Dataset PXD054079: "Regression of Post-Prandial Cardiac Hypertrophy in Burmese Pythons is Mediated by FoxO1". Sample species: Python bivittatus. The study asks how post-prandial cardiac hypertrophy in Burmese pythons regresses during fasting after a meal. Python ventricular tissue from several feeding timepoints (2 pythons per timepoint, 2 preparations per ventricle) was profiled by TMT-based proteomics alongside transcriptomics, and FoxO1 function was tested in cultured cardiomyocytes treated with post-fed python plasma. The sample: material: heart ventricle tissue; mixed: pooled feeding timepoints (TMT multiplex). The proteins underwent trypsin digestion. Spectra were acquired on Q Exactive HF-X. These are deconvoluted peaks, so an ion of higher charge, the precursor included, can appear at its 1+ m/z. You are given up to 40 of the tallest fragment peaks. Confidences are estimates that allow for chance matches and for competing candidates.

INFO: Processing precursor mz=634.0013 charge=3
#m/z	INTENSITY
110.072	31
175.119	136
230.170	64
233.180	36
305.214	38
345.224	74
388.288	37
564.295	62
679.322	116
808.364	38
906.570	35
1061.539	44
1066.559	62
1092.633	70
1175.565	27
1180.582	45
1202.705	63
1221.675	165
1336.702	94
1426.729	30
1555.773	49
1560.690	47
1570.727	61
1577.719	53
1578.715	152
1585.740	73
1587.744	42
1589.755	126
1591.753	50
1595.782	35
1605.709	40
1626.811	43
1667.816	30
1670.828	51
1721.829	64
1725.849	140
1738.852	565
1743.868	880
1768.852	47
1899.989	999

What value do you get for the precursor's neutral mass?
Result 1898.982 Da; calc: (m/z − 1.00728) × 3.

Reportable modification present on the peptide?
Yes. To be listed: a TMTpro tag on the N-terminus and a TMTpro tag on K8.

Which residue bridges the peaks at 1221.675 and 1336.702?
Observed 115.027, residue mass 115.027, matched to aspartate (D).

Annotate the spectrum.
175.119 y(1) +R
345.224 y(3) +AV
906.570 y(5) +K(tmtpro)E
1092.633 y(7) +GE
1221.675 y(8) +E
1336.702 y(9) +D
564.295 b(3) +(tmtpro)-GSD
679.322 b(4) +D
808.364 b(5) +E
1426.729 b(8) +GEK(tmtpro)
1555.773 b(9) +E
1626.811 b(10) +A
1899.989 precursor
305.214 intact tag

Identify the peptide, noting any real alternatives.
(tmtpro)-GSDDEGEK(tmtpro)EAVR - 99%

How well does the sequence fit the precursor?
The expected m/z is 634.0016, making the error -0.5 ppm.

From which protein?
Zinc transporter SLC39A7 (SLC39A7, A0A9F2RCC0), residues 254 to 265.